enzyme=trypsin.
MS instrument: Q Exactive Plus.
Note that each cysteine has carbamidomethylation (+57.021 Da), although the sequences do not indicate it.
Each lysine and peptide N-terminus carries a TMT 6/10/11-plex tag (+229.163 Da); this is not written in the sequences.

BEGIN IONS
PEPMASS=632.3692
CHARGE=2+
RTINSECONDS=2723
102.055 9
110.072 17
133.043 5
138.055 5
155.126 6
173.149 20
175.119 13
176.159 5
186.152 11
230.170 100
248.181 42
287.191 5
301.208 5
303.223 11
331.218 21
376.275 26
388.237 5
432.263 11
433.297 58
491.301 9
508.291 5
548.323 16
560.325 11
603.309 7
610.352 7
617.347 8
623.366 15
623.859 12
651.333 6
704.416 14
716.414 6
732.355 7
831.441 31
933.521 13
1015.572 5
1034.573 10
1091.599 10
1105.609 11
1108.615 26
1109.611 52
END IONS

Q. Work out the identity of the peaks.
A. {"y1": 376.275, "y2": 433.297, "y3": 548.323, "y5": 704.416, "y7": 933.521, "b1": 331.218, "b2": 432.263, "b3": 560.325, "b4": 617.347, "b5": 716.414, "b6": 831.441, "a1": 303.223, "parent-18^2": 623.366, "parent-17^2": 623.859, "cleaved tag": 230.170}

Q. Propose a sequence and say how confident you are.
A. TTQGVDGK 99%

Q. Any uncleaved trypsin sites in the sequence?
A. No, none.